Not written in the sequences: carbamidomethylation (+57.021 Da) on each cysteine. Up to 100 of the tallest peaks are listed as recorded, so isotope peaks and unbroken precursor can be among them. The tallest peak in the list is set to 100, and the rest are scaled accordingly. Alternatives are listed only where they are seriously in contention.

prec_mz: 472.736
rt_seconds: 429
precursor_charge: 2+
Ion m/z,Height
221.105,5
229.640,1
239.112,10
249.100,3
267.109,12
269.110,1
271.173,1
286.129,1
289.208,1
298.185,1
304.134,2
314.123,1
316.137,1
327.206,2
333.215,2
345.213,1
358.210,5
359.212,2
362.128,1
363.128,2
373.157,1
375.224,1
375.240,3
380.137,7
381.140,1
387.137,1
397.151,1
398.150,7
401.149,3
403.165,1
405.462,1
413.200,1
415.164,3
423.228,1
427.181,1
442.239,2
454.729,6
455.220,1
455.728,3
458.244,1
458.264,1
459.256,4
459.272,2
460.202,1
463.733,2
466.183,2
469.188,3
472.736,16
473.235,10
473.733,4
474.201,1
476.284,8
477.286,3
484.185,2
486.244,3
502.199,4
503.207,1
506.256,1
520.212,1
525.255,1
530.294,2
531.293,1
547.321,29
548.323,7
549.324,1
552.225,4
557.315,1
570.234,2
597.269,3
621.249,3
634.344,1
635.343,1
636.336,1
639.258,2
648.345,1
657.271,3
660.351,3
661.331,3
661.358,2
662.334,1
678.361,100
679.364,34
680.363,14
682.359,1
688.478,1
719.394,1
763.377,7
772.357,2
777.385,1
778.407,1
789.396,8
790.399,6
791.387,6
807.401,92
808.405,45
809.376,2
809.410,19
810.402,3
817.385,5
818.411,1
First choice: HEMATSLR
Confidence: firm
Alternatives: nothing close
Mods: none
Molecular formula: C38H65N13O13S
Theoretical neutral mass: 943.4546 Da
Matched intensity: 81%
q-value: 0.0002
Neutral mass: 943.457 Da
Order taken from the database: L7-R8
Labelled peaks:
  229.640 y4-H2O^2
  239.112 a2
  249.100 b2-H2O
  267.109 b2
  271.173 y2-NH3
  304.134 int MAT
  358.210 y3-NH3
  359.212 y3-NH3 13C
  375.240 y3
  380.137 b3-H2O
  381.140 b3-H2O 13C
  398.150 b3
  459.256 y4-NH3
  463.733 p-H2O^2
  469.188 b4
  472.736 p^2
  473.235 p^2 13C
  473.733 p^2 13C2
  476.284 y4
  477.286 y4 13C
  530.294 y5-NH3
  531.293 y5-NH3 13C
  547.321 y5
  548.323 y5 13C
  549.324 y5 13C2
  552.225 b5-H2O
  570.234 b5
  639.258 b6-H2O
  657.271 b6
  660.351 y6-H2O
  661.331 y6-NH3
  661.358 y6-H2O 13C
  662.334 y6-NH3 13C
  678.361 y6
  679.364 y6 13C
  680.363 y6 13C2
  789.396 y7-H2O
  790.399 y7-H2O 13C
  807.401 y7
  808.405 y7 13C
  809.410 y7 13C2

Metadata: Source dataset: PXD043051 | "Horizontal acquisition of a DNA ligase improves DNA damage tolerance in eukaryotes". The sample was sourced from Adineta vaga. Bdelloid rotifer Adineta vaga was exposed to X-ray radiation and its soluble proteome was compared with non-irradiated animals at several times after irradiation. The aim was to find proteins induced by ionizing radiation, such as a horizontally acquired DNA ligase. Conditions of this sample: material: whole animal soluble protein extract. The proteins were cleaved with trypsin. Note that the instrument was timsTOF Pro.